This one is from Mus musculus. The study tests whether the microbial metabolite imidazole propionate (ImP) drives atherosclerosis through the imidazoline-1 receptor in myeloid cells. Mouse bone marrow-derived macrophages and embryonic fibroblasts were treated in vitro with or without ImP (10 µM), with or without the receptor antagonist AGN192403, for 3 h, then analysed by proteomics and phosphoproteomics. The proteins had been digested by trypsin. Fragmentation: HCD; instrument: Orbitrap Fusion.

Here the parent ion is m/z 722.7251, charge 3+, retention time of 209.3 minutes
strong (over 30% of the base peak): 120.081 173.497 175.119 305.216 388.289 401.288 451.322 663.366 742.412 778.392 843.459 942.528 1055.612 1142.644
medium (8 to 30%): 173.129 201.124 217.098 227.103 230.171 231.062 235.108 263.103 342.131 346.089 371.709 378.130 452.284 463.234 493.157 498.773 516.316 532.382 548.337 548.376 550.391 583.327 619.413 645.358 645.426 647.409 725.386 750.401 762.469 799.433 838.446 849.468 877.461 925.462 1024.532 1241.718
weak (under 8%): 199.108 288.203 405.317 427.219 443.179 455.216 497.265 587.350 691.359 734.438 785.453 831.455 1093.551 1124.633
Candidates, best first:
* FDDDK[+304.2071]VSIVTPEDILR (almost certain, 99%)
PTMs: a TMTpro tag on K5; Molecular formula: C90[13C]7H157N21[15N]2O32; Calculated mass: 2165.1541 Da; Bond coverage: 14 of 15; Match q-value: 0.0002; Precursor neutral mass: 2165.153 Da
Peak labels: 942.528 = y8 | 120.081 = Imm-F | 1142.644 = y10 | 742.412 = y6 | 843.459 = y7 | 305.216 = cleaved tag | 401.288 = y3 | 1055.612 = y9 | 778.392 = DDDK[+304.2071] internal | 663.366 = DDK[+304.2071] internal | 175.119 = y1 | 263.103 = b2 | 342.131 = PED internal | 925.462 = b5 | 235.108 = a2 | 516.316 = y4 | 548.337 = DK[+304.2071] internal | 173.129 = SI-CO internal | 201.124 = SI internal | 231.062 = DD internal | 463.234 = b5++ | 493.157 = b4 | 227.103 = PE internal | 378.130 = b3 | 645.358 = y5 | 1024.532 = b6 | 371.709 = y6++ | 647.409 = DK[+304.2071]V internal | 725.386 = y6-NH3 | 1241.718 = y11 | 619.413 = K[+304.2071]VS internal | 532.382 = K[+304.2071]V internal | 346.089 = DDD internal | 734.438 = DK[+304.2071]VS internal | 199.108 = TP internal | 288.203 = y2 | 455.216 = PEDI internal | 1124.633 = y10-H2O | 1093.551 = b7-H2O | 443.179 = TPED internal | 427.219 = VTPE internal